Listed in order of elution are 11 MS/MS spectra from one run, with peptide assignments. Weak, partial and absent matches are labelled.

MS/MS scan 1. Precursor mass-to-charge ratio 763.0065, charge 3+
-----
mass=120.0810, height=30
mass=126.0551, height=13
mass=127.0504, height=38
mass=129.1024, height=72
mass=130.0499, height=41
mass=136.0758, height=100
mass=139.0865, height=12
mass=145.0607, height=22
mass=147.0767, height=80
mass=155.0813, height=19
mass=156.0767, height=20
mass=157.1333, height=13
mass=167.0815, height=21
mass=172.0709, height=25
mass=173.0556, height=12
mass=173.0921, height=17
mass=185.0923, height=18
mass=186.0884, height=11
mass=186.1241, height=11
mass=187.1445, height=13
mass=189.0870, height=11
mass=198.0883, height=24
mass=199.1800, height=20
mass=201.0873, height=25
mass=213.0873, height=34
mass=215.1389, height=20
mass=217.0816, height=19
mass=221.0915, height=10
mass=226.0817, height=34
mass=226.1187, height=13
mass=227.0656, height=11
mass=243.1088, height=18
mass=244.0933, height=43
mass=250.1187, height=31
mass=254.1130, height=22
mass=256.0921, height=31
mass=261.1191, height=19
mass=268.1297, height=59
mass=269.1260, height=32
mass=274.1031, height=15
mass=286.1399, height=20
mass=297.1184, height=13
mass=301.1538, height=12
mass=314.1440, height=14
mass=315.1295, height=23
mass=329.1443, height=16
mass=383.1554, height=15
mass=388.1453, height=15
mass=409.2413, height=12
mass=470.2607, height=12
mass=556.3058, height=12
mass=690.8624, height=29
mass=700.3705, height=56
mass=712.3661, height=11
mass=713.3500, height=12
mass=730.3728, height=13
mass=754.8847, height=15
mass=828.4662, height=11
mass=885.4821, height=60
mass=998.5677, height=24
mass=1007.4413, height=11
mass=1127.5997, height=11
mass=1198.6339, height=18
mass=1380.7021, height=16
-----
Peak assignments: y2 (147.08); y3 (261.12); y8 (730.37); b2 (145.06); b3 (274.10); b10 (1007.44); y3-H2O (243.11); y3-NH3 (244.09); y4-H2O (314.14); y4-NH3 (315.13); y8-H2O (712.37); y8-NH3 (713.35); b2-H2O (127.05); b3-H2O (256.09); internal TPS-H2O (268.13); internal TPS (286.14); internal DNTG (388.15); internal PSTLA (470.26); imm. F (120.08); imm. Y (136.08)
Ranking:
  GSEFAKDNTGYGNDTPSTLANGA (confidence 90%)
Observed mass: 2285.998 Da; Peptide ends: one end was not made by the enzyme

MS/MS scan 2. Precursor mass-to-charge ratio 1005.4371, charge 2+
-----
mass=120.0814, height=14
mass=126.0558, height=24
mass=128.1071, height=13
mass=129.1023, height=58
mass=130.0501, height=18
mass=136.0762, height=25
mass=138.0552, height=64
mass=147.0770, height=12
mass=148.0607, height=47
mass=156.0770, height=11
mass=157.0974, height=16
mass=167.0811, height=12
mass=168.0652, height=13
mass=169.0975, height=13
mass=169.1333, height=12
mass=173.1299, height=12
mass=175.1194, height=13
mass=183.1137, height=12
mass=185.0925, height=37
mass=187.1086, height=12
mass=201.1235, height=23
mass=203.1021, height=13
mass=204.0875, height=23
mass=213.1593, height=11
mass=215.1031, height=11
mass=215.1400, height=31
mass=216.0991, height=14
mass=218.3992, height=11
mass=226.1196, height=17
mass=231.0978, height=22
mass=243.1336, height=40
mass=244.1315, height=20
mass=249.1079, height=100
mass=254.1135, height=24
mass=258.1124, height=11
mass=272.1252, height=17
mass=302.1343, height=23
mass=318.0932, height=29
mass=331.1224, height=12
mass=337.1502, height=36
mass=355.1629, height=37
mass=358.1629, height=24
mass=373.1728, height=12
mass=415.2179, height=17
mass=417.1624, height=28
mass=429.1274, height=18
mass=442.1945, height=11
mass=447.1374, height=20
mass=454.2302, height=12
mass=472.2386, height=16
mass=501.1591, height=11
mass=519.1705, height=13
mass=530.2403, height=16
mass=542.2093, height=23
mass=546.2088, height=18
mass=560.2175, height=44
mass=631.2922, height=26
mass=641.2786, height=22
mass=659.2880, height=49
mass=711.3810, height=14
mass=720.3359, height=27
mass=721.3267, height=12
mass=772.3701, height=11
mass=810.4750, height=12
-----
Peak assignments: y1 (148.06); y2 (249.11); y7 (720.34); b2 (243.13); b3 (358.16); b5 (560.22); b6 (659.29); b7 (772.37); y1-H2O (130.05); y2-H2O (231.10); b5-H2O (542.21); b6-H2O (641.28); a2 (215.14); a6 (631.29); internal SPS-H2O (254.11); internal SPS (272.13); internal SDV (302.13); internal DSD (318.09); internal PSST (373.17); internal SDVI (415.22); internal DSDV (417.16); internal EDSD (447.14); internal PSSTV (472.24)
Ranking:
  LEDSDVIDDSNSPSSTVTE (confidence 90%)
Observed mass: 2008.860 Da; Peptide ends: one end was not made by the enzyme

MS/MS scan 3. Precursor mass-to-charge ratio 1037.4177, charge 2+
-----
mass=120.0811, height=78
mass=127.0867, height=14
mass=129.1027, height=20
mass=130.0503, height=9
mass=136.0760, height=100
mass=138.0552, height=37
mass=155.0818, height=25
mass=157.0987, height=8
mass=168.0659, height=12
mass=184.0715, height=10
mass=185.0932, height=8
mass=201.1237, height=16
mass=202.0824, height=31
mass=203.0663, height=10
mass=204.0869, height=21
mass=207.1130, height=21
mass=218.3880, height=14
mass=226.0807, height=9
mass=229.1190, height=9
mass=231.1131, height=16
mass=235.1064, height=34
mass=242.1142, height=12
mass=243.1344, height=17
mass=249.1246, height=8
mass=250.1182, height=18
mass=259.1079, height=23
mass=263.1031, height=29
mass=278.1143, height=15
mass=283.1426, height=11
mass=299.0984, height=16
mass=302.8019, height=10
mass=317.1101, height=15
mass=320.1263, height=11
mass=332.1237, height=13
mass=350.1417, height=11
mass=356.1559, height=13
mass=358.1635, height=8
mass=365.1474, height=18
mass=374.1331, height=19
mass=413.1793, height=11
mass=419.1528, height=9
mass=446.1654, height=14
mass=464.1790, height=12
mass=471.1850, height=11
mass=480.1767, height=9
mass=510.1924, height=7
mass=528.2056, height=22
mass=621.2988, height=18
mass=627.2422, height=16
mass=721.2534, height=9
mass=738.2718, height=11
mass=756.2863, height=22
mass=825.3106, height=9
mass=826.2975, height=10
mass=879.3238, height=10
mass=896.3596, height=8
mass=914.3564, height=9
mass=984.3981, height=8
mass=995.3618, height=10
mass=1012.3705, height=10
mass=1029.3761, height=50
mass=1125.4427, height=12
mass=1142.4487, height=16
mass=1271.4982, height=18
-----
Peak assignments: b2 (155.08); b3 (242.11); b5 (413.18); b6 (528.21); b9 (756.29); b11 (914.36); b12 (1029.38); b13 (1142.45); b14 (1271.50); b6-H2O (510.19); b9-H2O (738.27); b10-H2O (825.31); b10-NH3 (826.30); b11-H2O (896.36); b12-NH3 (1012.37); b13-NH3 (1125.44); a2 (127.09); internal DSN-H2O (299.10); internal DSN (317.11); internal PSGN (356.16); internal FDSN (464.18); internal PSGND (471.19); imm. F (120.08); imm. Y (136.08)
Ranking:
  GPSGNDGGNSADIEFDSNYAS (confidence 90%)
Observed mass: 2072.821 Da; Peptide ends: one end was not made by the enzyme

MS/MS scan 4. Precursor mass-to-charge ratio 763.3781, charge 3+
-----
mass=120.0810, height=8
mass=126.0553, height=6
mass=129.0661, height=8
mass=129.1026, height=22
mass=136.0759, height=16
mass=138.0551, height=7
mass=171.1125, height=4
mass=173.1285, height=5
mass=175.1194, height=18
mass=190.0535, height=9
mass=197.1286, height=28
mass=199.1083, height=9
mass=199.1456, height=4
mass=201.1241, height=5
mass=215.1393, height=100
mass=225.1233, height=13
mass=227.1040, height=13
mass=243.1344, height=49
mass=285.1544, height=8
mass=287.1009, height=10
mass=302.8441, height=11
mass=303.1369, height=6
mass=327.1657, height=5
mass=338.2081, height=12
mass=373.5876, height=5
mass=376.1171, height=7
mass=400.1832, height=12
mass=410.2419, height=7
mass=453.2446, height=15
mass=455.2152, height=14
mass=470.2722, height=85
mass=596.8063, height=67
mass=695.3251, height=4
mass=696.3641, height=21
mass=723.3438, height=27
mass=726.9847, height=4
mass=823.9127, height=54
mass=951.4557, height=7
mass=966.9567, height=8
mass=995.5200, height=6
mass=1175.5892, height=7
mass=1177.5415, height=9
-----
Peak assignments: y1 (175.12); y4 (470.27); y6 (696.36); y10(2+) (596.81); y14(2+) (823.91); y17(2+) (966.96); b2 (243.13); y4-NH3 (453.24); y10-NH3 (1175.59); b2-H2O (225.12); b3-H2O (338.21); a2 (215.14); internal LG (171.11); internal PT (199.11); internal PE (227.10); internal LGN (285.15); internal GND (287.10); internal LGND (400.18); internal DPEL (455.22); internal PNREPE (723.34)
Ranking:
  ELLGNDPELDPNREPEPPTR (confidence 90%)
Observed mass: 2287.112 Da; Peptide ends: one end was not made by the enzyme

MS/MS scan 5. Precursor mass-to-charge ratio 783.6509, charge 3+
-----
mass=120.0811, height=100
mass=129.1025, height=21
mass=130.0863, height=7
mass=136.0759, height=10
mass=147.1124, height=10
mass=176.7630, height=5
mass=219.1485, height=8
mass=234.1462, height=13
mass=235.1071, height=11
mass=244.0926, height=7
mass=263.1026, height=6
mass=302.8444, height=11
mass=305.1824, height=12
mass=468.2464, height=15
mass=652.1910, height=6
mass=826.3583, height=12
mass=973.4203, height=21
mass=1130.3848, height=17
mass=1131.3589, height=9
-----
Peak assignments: y1 (147.11); y2 (234.15); y3 (305.18); y4 (468.25); y7 (826.36); y8 (973.42); b12 (1130.38); y1-H2O (129.10); y1-NH3 (130.09); internal YA (235.11); internal NE (244.09); internal DF (263.10); imm. F (120.08); imm. Y (136.08)
Ranking:
  GPSGDDEGNDADFVFDNEYASK (confidence 90%)
Observed mass: 2347.931 Da; Peptide ends: one end was not made by the enzyme

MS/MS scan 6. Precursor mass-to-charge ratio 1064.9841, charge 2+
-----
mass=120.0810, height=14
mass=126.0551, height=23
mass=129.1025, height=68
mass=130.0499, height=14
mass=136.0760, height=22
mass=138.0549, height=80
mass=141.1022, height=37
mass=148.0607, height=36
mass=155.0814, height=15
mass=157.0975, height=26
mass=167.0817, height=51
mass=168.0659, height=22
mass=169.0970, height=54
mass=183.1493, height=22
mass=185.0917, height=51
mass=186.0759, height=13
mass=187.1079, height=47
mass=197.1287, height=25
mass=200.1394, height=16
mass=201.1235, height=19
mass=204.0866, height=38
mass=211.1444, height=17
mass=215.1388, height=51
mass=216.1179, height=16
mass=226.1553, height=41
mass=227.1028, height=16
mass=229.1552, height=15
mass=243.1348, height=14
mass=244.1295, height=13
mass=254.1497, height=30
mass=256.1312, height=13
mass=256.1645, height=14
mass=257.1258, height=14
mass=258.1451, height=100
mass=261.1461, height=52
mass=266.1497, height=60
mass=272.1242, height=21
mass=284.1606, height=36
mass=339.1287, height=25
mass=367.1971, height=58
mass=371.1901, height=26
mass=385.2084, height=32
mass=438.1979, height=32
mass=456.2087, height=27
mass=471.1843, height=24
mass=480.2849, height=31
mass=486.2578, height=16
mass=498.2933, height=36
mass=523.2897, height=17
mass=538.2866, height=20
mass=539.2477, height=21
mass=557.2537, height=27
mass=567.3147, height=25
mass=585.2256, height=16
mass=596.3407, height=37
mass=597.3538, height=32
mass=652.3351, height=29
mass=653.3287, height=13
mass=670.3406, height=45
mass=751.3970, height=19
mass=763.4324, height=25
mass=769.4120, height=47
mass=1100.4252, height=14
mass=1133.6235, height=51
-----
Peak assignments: y1 (148.06); y2 (261.15); b5 (456.21); b6 (557.25); b7 (670.34); b8 (769.41); y1-H2O (130.05); y2-H2O (243.13); b4-H2O (339.13); b5-H2O (438.20); b6-H2O (539.25); b7-H2O (652.34); b8-H2O (751.40)
Ranking:
  GDPSVTLVGGPSGNDGGNSAEIE (confidence 90%)
Observed mass: 2127.954 Da; Peptide ends: one end was not made by the enzyme

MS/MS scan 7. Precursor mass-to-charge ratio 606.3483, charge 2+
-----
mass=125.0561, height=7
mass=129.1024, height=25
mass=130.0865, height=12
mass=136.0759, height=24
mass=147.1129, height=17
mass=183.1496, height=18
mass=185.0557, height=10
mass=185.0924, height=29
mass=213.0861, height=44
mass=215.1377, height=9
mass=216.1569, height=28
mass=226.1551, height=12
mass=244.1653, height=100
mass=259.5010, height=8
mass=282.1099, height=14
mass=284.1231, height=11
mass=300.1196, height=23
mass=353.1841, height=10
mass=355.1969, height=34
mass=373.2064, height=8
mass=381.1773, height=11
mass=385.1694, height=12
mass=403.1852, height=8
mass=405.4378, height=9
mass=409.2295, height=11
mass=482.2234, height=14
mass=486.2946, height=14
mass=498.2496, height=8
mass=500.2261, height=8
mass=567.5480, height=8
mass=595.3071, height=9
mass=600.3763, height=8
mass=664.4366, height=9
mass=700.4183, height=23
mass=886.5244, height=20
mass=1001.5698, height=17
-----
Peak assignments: y1 (147.11); y2 (244.17); y3 (373.21); y4 (486.29); y6 (700.42); y8 (886.52); y9 (1001.57); y1-H2O (129.10); y1-NH3 (130.09); y2-H2O (226.16); y3-H2O (355.20); b6-H2O (595.31); a2 (183.15); internal PD-CO (185.09); internal PD (213.09); internal TI (215.14); internal PDS-H2O (282.11); internal PDS (300.12); internal DSVT (403.19)
Ranking:
  LPDSVTIIEPK (confidence 99%)
Observed mass: 1210.682 Da; Peptide ends: one end was not made by the enzyme

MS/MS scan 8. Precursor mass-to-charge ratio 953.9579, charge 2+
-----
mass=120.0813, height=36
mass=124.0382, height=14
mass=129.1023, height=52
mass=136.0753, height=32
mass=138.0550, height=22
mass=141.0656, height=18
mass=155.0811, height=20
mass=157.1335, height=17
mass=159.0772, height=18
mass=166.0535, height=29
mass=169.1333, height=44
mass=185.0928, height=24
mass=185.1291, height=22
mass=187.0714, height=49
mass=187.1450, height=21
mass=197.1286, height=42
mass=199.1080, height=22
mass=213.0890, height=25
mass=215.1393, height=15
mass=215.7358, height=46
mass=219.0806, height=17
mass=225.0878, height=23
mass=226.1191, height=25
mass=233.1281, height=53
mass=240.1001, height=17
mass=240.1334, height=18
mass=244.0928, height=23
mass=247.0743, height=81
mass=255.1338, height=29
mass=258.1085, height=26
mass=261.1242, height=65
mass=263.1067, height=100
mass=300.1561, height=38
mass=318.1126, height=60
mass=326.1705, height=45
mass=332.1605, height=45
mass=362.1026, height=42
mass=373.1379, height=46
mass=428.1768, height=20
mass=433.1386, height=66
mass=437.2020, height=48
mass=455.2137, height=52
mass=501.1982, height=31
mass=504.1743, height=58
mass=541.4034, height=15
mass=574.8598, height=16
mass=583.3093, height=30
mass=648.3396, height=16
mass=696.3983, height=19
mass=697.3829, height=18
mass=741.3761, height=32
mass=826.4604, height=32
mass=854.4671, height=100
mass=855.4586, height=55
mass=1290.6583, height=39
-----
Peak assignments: y4 (437.20); y12 (1290.66); b2 (187.07); b3 (318.11); b4 (433.14); b5 (504.17); a2 (159.08); imm. Y (136.08)
Ranking:
  ADMDALPVEEKTGLPYAS (confidence 90%)
Observed mass: 1905.901 Da; Peptide ends: one end was not made by the enzyme

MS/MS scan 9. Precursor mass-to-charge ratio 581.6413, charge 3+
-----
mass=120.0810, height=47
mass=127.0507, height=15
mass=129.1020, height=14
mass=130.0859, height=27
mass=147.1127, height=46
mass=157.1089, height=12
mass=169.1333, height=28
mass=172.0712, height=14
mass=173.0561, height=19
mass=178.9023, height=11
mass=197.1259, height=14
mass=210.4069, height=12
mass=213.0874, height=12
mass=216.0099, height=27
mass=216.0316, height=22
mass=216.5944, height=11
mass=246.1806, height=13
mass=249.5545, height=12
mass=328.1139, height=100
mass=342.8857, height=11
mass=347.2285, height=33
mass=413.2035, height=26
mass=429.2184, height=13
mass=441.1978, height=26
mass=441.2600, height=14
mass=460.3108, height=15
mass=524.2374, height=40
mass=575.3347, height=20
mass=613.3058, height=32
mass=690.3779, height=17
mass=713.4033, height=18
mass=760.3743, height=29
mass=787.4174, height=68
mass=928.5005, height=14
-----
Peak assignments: y1 (147.11); y2 (246.18); y3 (347.23); y4 (460.31); y5 (575.33); y7 (787.42); b2 (173.06); b6 (613.31); b7 (760.37); b8(2+) (429.22); y1-H2O (129.10); y1-NH3 (130.09); internal PD (213.09); internal PDD (328.11); internal PDDI (441.20); internal ANVR (441.26); internal PVPDD (524.24); imm. F (120.08)
Ranking:
  GN(deam)ANVRFPVPDDITVK (confidence 65%)
  GNAN(deam)VRFPVPDDITVK (confidence 30%)
These differ only in where the modification sits.
Observed mass: 1741.902 Da

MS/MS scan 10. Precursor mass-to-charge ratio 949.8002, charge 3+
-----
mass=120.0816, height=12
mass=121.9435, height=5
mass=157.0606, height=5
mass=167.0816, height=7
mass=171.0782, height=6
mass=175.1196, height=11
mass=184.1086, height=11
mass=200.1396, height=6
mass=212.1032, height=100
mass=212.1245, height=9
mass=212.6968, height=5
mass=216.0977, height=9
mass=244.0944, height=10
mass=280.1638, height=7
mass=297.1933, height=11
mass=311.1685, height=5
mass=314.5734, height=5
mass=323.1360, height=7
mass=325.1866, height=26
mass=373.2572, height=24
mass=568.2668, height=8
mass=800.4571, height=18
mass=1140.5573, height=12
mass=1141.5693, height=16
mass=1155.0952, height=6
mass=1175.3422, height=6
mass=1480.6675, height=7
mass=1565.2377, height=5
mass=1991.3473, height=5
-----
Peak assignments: y1 (175.12); y3 (373.26); y5(2+) (280.16); y7 (800.46); y21(2+) (1140.56); b2 (244.09); b5 (568.27); b3-H2O (323.14); a2 (216.10); internal PGG (212.10); internal PNI (325.19)
Ranking:
  NEPNIPGGVSEAGLRDYYDQIADVVR (confidence 60%)
Observed mass: 2846.379 Da

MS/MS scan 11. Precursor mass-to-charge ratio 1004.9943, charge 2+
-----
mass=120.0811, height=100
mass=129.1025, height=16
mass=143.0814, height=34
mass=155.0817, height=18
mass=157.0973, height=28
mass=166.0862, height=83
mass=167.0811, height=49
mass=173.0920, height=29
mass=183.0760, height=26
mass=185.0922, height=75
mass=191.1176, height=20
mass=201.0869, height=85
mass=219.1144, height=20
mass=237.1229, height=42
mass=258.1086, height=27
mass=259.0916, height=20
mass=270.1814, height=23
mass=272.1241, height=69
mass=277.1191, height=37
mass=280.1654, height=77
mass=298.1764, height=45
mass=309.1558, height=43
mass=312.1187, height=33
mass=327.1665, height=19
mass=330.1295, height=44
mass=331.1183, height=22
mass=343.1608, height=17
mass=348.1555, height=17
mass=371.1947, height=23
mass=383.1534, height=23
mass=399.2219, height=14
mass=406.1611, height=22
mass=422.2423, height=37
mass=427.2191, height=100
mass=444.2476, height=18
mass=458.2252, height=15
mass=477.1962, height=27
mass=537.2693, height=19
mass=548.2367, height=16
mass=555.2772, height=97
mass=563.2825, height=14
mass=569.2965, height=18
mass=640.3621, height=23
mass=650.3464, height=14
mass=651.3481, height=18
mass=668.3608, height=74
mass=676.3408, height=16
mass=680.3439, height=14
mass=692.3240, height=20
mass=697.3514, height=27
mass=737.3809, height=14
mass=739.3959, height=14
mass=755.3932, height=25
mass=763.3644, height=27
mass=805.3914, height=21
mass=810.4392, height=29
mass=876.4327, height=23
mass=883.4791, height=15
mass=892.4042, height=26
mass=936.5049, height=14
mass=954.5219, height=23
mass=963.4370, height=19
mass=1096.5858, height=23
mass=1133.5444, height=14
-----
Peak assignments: y1 (166.09); y2 (237.12); b2 (143.08); b4 (327.17); b6 (569.30); b7 (697.35); b8 (810.44); y2-H2O (219.11); y16-H2O(2+) (876.43); b4-H2O (309.16); b5-H2O (422.24); internal AEA (272.12); internal PSI-H2O (280.17); internal PSI (298.18); internal EEA-H2O (312.12); internal EEA (330.13); internal AEAA (343.16); internal AFE (348.16); internal IEQ (371.19); internal FEE (406.16); internal PSIE (427.22); internal SIEQ (458.23); internal AFEE (477.20); internal PSIEQ (555.28); internal PSIEQI (668.36); imm. F (120.08)
Ranking:
  AAPSIEQISKAFEEAEAAF (confidence 90%)
Observed mass: 2007.974 Da; Peptide ends: one end was not made by the enzyme

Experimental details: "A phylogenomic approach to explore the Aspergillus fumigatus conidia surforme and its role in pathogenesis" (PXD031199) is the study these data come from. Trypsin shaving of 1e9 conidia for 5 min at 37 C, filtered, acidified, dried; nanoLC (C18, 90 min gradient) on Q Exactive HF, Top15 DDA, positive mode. Conditions of this sample: material: conidial surface peptides (trypsin shaving); medium: potato dextrose agar. For digestion, trypsin was used. Analysis was carried out on Q Exactive HF.